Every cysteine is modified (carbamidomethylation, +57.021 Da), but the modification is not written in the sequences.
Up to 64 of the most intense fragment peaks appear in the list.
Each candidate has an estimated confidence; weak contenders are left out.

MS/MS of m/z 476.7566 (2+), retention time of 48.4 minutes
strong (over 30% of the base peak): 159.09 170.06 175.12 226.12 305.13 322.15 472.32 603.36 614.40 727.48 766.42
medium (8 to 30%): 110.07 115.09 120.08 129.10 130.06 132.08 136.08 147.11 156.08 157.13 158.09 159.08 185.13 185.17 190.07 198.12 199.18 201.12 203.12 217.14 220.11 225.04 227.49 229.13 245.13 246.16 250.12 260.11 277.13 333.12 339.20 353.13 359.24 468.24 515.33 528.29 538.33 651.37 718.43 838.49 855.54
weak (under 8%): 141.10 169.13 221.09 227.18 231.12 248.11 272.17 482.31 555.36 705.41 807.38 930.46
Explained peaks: 175.12 = y1 +R, 246.16 = y2 +A, 359.24 = y3 +L, 472.32 = y4 +L, 603.36 = y5 +M, 766.42 = y6 +Y, 158.09 = y1-NH3, 229.13 = y2-NH3, 322.15 = a2, 468.24 = p-NH3 2+, 157.13 = internal-LA-CO, 185.13 = internal-LA, 199.18 = internal-LL-CO, 217.14 = internal-ML-CO, 227.18 = internal-LL, 245.13 = internal-ML, 136.08 = imm Y, 159.09 = imm W
Top hit: WYMLLAR
Probability correct: 99%
Theoretical neutral mass: 951.5000 Da
Precursor error: -1.5 ppm
Share of listed intensity explained: 46%
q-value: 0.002
Source protein: SC4MOL protein (MSMO1, A6H7G3)
Position in protein: 135-141
Precursor neutral mass: 951.499 Da
Order taken from the database: none

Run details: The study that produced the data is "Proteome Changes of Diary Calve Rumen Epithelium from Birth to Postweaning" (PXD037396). In terms of species, the sample is from Bos taurus. Experimental condition: strain: Holstein; material: rumen epithelium. The protease here was trypsin. Tandem mass spectra were obtained on Q Exactive HF by means of HCD fragmentation.